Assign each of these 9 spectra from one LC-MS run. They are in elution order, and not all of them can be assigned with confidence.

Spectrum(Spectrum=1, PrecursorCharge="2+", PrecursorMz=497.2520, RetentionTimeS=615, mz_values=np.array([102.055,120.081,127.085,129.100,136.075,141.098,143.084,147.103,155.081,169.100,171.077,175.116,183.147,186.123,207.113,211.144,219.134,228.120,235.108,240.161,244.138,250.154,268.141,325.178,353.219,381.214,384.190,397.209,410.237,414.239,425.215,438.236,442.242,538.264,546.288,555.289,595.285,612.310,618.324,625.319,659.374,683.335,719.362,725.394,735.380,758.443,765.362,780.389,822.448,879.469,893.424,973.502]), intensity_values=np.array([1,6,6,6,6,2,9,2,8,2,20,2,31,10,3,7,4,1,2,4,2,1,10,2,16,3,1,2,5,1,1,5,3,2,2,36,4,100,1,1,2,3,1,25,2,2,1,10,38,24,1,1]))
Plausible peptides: no confident match
Neutral mass: 992.489 Da

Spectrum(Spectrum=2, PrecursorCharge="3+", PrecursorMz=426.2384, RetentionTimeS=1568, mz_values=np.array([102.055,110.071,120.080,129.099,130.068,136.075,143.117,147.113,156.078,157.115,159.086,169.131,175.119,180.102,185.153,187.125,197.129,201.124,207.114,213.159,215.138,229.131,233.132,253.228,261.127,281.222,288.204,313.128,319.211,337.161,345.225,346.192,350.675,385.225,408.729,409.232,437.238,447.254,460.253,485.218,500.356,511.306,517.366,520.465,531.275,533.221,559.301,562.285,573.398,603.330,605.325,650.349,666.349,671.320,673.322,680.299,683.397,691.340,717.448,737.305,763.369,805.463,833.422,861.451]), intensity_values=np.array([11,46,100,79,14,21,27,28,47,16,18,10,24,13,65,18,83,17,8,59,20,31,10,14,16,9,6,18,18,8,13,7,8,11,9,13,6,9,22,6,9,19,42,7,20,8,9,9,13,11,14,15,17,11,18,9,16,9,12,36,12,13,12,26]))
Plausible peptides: unassigned
Neutral mass: 1275.693 Da

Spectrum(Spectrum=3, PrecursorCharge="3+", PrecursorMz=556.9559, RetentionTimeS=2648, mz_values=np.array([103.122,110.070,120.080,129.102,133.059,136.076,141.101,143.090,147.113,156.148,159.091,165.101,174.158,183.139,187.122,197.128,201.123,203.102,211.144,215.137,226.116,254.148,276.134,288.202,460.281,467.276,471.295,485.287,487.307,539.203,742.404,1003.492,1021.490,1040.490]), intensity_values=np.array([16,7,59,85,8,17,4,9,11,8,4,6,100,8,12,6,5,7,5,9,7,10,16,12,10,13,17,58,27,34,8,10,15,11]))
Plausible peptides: no confident match
Neutral mass: 1667.846 Da

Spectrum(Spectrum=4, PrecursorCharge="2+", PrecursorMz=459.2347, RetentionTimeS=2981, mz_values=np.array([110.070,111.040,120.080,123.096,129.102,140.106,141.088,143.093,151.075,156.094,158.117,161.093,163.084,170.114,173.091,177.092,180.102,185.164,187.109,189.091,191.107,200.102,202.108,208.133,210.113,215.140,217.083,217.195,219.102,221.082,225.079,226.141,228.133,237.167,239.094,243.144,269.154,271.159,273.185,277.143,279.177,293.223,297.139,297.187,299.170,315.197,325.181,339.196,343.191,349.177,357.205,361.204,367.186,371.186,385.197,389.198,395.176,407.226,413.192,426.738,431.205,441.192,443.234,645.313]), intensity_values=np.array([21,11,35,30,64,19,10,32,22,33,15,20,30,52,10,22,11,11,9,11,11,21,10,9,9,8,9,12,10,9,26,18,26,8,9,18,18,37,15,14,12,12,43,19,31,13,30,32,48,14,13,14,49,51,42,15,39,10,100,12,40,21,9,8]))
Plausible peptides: unassigned
Neutral mass: 916.455 Da

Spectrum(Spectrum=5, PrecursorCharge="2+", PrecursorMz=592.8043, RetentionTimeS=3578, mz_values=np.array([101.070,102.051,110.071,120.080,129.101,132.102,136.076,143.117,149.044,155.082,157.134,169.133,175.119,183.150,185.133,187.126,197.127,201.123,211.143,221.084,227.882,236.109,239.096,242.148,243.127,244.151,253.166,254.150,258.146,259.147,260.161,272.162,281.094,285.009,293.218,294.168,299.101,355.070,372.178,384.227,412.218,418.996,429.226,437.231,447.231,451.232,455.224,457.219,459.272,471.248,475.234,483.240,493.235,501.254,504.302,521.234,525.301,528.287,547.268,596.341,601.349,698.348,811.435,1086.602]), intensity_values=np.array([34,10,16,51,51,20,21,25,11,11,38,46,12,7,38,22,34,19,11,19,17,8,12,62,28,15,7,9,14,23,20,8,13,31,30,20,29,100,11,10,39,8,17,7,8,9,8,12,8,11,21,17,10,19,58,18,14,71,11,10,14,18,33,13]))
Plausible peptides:
1. LSGGPLANGENR (confidence 70%)
2. another sequence or form (confidence 30%)
Neutral mass: 1183.594 Da
Ions assigned:
412.22 b5
201.12 b2
258.15 b3
525.30 b6
175.12 y1
457.22 y4-H2O
596.34 b7
384.23 a5

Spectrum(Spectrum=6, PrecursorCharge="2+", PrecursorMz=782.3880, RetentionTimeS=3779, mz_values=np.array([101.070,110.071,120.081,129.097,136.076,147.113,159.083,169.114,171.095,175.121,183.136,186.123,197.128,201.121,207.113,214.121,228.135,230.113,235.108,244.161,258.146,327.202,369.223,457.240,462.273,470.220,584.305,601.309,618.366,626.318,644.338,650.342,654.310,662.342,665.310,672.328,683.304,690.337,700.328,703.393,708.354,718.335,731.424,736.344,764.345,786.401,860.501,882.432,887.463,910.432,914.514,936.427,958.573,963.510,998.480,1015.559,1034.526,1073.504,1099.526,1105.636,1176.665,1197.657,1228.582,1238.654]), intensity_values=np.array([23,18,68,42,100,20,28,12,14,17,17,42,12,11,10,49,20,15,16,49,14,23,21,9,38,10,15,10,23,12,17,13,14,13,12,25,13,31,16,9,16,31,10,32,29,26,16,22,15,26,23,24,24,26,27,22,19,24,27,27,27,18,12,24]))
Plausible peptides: no reliable match
Neutral mass: 1562.761 Da

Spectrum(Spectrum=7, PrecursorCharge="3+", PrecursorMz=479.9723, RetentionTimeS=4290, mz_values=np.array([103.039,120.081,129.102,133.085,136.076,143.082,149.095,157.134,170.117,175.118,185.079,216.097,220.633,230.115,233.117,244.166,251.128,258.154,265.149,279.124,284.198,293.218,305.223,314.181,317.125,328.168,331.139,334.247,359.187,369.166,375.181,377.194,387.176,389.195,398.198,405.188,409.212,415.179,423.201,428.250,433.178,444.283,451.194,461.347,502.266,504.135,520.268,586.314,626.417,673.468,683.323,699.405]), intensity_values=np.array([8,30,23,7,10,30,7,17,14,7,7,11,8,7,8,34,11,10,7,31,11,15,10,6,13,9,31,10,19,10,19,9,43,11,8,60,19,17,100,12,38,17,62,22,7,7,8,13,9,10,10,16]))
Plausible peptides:
1. KIDAASLLAVLVPK (confidence 60%)
2. another sequence or form (confidence 40%)
Neutral mass: 1436.895 Da
Ions assigned:
244.17 y2
129.10 y1-H2O
699.41 b7
586.31 b6
428.25 b4
626.42 y6

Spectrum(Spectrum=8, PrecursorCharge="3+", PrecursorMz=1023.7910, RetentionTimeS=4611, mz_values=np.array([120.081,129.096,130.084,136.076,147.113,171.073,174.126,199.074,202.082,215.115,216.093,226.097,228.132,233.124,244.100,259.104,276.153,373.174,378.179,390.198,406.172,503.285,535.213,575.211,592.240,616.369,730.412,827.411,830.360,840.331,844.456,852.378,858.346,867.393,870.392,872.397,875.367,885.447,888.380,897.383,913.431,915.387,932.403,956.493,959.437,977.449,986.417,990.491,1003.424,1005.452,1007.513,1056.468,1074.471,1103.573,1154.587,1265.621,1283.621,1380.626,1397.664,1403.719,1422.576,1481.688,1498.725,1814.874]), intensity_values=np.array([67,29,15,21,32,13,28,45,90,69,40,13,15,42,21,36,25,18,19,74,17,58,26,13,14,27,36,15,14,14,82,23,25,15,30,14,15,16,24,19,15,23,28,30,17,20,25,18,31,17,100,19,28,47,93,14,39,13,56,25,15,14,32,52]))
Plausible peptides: unassigned
Neutral mass: 3068.351 Da
A peptide near this m/z would explain some peaks: NSGFEGPWGAASNM(+15.99)FTNEFYNNLLNEK/3 at m/z 1023.12, with y1 147.11, b2 202.08, b3 259.10, y2 276.15, y3 390.20, b4 406.17, y4 503.29, b5 535.21, b6 592.24, y5 616.37, y6 730.41, y7 844.46, b8 875.37, b10 1003.42, y8 1007.51, b11 1074.47, y9 1154.59, y10 1283.62, y11 1397.66, b14 1422.58, y12 1498.73

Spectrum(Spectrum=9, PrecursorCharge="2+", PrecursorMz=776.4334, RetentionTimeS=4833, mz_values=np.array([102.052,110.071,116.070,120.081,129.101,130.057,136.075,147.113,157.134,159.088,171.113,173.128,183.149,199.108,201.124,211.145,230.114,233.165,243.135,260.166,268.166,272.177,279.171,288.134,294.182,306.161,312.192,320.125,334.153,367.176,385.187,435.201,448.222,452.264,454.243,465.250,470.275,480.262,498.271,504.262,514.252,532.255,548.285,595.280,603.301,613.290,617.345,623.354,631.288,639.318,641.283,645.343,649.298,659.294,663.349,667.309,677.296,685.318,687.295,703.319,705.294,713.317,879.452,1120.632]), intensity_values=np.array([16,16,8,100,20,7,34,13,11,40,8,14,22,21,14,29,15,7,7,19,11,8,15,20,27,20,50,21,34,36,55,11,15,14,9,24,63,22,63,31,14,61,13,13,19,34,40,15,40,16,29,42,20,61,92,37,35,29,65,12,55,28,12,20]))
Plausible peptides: unknown
Neutral mass: 1550.852 Da

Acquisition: Protease for the digest: trypsin.